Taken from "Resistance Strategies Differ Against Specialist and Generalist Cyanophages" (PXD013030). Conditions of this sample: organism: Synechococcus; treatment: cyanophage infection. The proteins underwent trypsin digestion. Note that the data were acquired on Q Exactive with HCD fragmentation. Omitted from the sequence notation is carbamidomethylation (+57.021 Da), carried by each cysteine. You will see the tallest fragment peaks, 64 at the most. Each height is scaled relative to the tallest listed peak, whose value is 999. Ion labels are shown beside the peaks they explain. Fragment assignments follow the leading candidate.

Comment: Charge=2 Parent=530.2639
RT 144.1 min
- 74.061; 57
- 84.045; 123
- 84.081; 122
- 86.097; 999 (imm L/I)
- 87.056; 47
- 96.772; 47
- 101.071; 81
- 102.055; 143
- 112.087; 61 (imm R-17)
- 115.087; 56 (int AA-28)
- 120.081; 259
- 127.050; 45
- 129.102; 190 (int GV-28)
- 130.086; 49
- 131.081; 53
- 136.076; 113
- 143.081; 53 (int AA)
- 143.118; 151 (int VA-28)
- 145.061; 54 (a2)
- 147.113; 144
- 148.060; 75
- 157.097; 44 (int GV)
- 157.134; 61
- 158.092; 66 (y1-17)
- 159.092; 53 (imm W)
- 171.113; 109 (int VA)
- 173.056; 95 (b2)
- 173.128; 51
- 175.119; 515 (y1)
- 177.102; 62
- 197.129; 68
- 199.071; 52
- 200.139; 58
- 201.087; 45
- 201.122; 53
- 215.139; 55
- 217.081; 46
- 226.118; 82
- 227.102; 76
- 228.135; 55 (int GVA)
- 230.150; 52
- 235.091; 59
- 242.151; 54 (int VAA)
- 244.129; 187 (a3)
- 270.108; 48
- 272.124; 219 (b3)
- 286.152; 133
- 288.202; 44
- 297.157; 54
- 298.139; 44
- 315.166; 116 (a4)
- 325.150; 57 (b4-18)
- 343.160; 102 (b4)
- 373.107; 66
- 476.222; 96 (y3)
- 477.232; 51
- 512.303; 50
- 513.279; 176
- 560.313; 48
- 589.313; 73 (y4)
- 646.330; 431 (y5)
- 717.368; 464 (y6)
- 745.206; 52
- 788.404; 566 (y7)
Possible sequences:
- N[+0.9840]GVAAGLWDR (0.98)
Modified residues: deamidation on N1
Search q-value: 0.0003
Order not fixed by the main ion series: N1-G2, W8-D9